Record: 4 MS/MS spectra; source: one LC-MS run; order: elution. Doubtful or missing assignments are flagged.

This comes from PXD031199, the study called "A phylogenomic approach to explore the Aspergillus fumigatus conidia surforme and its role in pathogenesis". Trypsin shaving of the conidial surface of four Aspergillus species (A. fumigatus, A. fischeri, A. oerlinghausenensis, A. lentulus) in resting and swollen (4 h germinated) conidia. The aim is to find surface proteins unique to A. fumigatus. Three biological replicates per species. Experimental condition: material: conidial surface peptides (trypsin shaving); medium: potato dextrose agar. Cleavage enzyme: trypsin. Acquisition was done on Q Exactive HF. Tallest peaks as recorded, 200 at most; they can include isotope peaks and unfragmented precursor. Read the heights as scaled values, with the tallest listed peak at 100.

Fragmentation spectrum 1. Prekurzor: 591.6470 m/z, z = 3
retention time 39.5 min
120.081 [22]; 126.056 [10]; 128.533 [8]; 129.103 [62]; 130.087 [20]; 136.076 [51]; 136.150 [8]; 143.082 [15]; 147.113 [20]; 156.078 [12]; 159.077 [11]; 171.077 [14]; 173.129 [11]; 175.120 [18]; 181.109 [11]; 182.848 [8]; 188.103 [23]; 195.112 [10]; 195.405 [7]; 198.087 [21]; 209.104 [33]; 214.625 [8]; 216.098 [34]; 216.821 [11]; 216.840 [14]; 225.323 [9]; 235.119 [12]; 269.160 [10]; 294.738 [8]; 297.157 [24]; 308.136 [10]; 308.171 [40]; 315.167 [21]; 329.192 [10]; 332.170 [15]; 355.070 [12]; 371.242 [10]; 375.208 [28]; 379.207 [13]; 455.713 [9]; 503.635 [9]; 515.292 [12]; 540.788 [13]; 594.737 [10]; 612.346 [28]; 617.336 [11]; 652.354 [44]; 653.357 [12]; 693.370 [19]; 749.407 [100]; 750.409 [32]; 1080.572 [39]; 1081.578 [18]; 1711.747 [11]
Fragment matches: y1 (156.078) | a2 (188.103) | b2-H2O (198.087) | b2 (216.098) | b3-H2O (297.157) | internal VAH (308.171) | b3 (315.167) | internal PPH (332.170) | y7 2+ (375.208) | internal VAHA (379.207) | y10 2+ (540.788) | y6 (652.354) | y6 13C (653.357) | b7 (693.370) | y7 (749.407) | y7 13C (750.409) | y10 (1080.572) | y10 13C (1081.578)
Ranked matches:
1) NTVVAHAPPHPPVRGSH (probable)
Chemical formula: C78H121N27O21
Observed mass: 1771.919 Da
Termini: one end was not made by the enzyme
Order not shown by the fragments: N1-T2, V4-A7, P8-H10, P12-S16

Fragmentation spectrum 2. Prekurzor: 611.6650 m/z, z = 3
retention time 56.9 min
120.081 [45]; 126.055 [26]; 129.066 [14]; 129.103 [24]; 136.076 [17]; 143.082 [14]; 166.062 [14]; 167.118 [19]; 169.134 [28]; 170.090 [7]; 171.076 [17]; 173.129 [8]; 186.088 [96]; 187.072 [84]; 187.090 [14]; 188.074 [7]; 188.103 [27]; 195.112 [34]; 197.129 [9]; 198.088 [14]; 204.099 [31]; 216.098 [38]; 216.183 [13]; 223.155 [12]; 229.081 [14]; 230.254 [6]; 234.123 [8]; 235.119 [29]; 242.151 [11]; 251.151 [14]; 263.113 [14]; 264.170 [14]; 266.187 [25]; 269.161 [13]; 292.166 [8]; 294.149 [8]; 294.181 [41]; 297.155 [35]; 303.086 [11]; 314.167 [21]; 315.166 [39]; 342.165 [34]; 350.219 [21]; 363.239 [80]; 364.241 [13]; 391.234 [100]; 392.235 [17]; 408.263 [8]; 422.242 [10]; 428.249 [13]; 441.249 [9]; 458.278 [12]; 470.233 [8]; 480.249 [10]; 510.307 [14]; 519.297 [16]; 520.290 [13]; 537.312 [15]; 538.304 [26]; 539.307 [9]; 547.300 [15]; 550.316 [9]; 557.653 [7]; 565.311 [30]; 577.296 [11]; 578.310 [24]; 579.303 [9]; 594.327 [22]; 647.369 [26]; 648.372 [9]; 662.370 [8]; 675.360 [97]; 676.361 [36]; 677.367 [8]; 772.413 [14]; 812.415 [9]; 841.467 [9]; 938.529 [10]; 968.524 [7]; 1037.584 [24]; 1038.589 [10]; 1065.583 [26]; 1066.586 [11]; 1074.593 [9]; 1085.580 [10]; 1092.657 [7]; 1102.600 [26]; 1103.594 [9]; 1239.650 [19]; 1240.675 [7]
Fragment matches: F immonium (120.081) | y2-H2O (186.088) | y2-NH3 (187.072) | y2-H2O 13C (187.090) | y2-NH3 13C (188.074) | a2 (188.103) | b2-H2O (198.088) | y2 (204.099) | b2 (216.098) | internal PPP (292.166) | internal PPV (294.181) | b3-H2O (297.155) | b3 (315.166) | internal VIH (350.219) | internal PPPV (391.234) | internal PPPV 13C (392.235) | internal PPVQ (422.242) | b4 (428.249) | internal PPVF (441.249) | y5-NH3 (480.249) | internal PPPVQ (519.297) | a5 (537.312) | internal PPPVF (538.304) | internal PPPVF 13C (539.307) | b5-H2O (547.300) | b5 (565.311) | y6-NH3 (577.296) | internal PPVFH (578.310) | y6 (594.327) | b6 (662.370) | internal PPPVFH (675.360) | internal PPPVFH 13C (676.361) | internal PPPVFH 13C2 (677.367) | b9-NH3 (938.529) | y10 (1074.593) | b10-NH3 (1085.580) | b10 (1102.600) | b10 13C (1103.594) | b11 (1239.650)
Ranked matches:
1) NTVIHPPPVFHPPPVQG (secure)
Chemical formula: C87H129N23O21
Observed mass: 1831.973 Da
Termini: one end was not made by the enzyme
Order not shown by the fragments: N1-T2, P8-F10, P12-V15, Q16-G17

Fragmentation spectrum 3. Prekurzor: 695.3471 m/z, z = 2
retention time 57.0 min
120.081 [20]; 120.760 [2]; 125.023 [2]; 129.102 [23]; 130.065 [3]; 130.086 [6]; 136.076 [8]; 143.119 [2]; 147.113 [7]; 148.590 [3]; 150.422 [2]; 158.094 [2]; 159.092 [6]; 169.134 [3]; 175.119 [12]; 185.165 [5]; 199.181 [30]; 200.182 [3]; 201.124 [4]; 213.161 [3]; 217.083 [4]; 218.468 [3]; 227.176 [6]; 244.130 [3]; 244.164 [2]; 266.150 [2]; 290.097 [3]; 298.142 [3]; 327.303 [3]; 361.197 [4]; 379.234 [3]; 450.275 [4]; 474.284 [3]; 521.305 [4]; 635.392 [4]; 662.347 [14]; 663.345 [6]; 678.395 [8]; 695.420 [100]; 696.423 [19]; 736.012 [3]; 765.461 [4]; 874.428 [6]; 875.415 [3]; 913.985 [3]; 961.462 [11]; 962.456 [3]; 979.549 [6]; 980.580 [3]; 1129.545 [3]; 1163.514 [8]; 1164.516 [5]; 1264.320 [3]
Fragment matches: y1-NH3 (158.094) | W immonium (159.092) | y1 (175.119) | a2 (199.181) | a2 13C (200.182) | b2 (227.176) | internal SDS (290.097) | y2 (361.197) | y3 (474.284) | y5 (662.347) | y5 13C (663.345) | y7 (874.428) | y8 (961.462) | y10 (1163.514) | y10 13C (1164.516)
Ranked matches:
1) LISDSPDGMIWR (secure)
Chemical formula: C61H96N16O19S
Observed mass: 1388.680 Da
Termini: one end was not made by the enzyme
Order not shown by the fragments: S3-D4, P6-D7, G8-M9

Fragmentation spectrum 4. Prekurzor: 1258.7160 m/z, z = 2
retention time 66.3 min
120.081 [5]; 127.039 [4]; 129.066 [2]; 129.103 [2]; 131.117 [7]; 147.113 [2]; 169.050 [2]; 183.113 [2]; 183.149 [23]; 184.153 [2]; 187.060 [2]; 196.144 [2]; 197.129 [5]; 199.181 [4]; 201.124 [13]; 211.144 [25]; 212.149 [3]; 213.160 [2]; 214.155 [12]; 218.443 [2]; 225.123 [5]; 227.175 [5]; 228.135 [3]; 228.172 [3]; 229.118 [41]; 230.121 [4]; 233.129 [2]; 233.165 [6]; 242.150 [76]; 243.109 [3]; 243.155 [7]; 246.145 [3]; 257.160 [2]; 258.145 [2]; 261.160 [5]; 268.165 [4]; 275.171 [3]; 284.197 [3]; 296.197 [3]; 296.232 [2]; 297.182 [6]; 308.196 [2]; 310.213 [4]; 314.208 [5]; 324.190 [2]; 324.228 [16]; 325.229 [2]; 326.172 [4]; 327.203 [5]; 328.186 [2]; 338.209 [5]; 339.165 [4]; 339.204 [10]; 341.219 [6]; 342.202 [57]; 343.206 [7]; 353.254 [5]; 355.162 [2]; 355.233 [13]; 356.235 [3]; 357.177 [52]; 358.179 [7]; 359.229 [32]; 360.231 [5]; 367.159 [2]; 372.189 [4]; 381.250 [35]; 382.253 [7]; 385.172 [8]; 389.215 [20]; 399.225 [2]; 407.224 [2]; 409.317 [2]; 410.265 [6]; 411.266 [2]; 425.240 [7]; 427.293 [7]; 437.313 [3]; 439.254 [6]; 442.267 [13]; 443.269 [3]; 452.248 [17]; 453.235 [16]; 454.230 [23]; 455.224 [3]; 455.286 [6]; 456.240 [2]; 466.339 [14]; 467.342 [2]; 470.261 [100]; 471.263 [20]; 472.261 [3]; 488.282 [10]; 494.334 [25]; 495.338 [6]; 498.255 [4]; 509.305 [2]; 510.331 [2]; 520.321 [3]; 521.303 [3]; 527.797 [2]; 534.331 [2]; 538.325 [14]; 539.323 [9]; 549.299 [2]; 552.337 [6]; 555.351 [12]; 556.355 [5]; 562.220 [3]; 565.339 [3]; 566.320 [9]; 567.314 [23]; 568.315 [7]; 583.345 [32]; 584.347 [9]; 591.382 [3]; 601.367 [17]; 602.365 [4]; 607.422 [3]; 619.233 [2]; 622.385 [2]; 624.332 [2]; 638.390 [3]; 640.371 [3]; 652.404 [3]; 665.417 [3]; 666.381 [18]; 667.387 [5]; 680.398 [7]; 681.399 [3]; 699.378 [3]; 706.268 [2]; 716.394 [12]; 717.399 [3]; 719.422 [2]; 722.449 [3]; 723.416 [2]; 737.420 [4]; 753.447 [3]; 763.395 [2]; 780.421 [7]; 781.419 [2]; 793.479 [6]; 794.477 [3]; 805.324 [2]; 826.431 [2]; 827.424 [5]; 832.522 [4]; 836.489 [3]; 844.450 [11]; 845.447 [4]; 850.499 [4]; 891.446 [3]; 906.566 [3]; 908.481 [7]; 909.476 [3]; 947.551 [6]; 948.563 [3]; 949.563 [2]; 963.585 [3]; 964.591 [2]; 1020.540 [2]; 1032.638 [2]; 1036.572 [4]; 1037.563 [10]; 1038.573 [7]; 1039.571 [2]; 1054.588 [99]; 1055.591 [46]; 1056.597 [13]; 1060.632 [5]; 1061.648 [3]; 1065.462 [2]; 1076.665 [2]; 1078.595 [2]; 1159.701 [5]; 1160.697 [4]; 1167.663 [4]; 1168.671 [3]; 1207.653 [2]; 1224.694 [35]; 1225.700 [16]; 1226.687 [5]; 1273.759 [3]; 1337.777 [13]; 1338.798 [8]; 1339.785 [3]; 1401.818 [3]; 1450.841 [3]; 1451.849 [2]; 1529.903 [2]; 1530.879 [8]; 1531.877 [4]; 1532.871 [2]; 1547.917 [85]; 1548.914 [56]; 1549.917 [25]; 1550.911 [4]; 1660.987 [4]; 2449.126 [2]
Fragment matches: F immonium (120.081) | y1-H2O (129.103) | y1 (147.113) | a2 (199.181) | b2 (227.175) | y2-H2O (228.172) | b3-NH3 (324.190) | b3 (341.219) | a4 (442.267) | a4 13C (443.269) | b4-H2O (452.248) | b4-NH3 (453.235) | b4 (470.261) | b4 13C (471.263) | a5 (555.351) | a5 13C (556.355) | b5-H2O (565.339) | b5-NH3 (566.320) | b5 (583.345) | b5 13C (584.347) | y7 (793.479) | y7 13C (794.477) | y8 (850.499) | b19 2+ (1078.595)
Ranked matches:
1) ILNELVRQNPRLMSGSFSLLVK via the M+2 peak (uncertain)
Observed mass: 2515.417 Da (M+2 peak)